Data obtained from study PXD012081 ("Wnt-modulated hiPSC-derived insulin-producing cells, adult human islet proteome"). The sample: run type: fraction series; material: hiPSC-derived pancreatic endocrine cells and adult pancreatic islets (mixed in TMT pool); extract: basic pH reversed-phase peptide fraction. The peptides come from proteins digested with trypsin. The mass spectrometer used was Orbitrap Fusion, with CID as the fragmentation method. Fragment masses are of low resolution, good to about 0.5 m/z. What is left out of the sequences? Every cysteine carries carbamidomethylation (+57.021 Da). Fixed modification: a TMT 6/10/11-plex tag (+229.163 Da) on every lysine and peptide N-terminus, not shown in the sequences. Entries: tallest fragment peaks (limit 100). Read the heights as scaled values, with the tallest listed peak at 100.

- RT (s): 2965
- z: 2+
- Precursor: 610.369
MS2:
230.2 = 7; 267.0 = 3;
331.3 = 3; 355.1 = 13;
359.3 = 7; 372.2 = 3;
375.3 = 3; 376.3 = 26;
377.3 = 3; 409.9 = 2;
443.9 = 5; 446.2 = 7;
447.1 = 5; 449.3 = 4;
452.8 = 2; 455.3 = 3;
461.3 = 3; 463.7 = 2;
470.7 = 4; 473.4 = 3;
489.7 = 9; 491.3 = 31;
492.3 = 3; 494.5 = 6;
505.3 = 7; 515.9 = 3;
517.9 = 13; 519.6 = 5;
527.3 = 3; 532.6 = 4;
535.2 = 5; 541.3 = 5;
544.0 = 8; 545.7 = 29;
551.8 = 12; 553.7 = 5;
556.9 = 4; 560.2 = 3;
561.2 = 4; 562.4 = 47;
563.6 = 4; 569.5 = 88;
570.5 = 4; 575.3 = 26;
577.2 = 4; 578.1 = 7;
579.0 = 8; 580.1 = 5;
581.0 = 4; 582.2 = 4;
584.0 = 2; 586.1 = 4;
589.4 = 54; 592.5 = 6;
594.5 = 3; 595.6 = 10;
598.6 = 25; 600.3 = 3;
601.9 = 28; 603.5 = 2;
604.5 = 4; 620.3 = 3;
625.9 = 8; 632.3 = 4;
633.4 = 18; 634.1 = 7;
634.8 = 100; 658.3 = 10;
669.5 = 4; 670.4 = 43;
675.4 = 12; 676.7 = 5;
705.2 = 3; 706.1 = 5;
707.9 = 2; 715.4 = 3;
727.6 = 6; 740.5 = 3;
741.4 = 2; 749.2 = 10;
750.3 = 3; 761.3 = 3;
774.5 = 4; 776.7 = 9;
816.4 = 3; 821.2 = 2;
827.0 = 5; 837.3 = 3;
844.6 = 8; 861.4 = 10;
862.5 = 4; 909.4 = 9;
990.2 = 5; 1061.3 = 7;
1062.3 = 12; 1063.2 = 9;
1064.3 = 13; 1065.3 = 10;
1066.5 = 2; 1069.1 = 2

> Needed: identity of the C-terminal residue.
Lysine (K)

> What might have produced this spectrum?
ESVLGEK (prob. 99%)

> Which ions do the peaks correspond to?
331.3 a1
376.3 y1
377.3 y1 M+1
446.2 b2
505.3 y2
527.3 b3-H2O
562.4 y3
658.3 b4
675.4 y4
715.4 b5
774.5 y5
861.4 y6
862.5 y6 M+1

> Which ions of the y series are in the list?
y1, y2, y3, y4, y5 and y6.

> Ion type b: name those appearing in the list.
b2, b4 and b5.